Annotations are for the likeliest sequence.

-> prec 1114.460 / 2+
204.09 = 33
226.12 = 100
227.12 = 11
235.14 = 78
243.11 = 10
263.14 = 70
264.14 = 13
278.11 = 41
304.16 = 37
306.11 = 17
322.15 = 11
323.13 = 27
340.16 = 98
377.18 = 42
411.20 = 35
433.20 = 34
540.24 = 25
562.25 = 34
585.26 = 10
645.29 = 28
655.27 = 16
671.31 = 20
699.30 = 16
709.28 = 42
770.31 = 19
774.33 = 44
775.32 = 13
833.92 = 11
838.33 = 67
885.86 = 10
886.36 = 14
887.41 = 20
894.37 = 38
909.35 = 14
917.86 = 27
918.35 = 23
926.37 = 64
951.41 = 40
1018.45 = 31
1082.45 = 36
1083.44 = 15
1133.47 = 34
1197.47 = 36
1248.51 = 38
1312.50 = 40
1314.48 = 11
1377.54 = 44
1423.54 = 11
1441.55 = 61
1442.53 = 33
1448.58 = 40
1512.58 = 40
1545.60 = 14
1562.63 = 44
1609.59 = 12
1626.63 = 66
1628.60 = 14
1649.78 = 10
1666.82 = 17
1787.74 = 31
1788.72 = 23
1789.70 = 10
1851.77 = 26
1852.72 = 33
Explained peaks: 226.12: internal PQ, 235.14: a2, 243.11: internal QN, 263.14: b2, 304.16: y2, 340.16: internal NPQ, 377.18: b3, 411.20: internal PQNA, 433.20: y3, 540.24: internal PQNAE, 562.25: y4, 585.26: b5-NH3, 655.27: internal PQNAED, 699.30: b6-NH3, 709.28: y5, 774.33: y6-CH4SO, 838.33: y6, 887.41: y7-CH4SO, 894.37: y15-CH4SO++, 917.86: y15-NH3++, 926.37: y15++, 951.41: y7, 1018.45: y8-CH4SO, 1082.45: y8, 1133.47: y9-CH4SO, 1197.47: y9, 1248.51: y10-CH4SO, 1312.50: y10, 1377.54: y11-CH4SO, 1423.54: y11-H2O, 1441.55: y11, 1448.58: y12-CH4SO, 1512.58: y12, 1562.63: y13-CH4SO, 1609.59: y13-NH3, 1626.63: y13, 1787.74: y15-CH4SO, 1851.77: y15
Assignment: VYNPQNAEDDMIEM(ox)EEER (confidence 0.99)
Modifications: oxidation on M14
Molecular formula: C90H138N24O38S2
Intensity explained: 76%
Source protein: Nucleobindin-2 (Nucb2, Q9JI85)
Species: Rattus norvegicus
Measured neutral mass: 2226.905 Da

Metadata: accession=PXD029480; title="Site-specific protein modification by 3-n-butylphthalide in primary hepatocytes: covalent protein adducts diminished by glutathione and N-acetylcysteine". The specimen is from Rattus norvegicus. The enzyme used for digestion was trypsin. The peptides were measured on Q Exactive HF-X.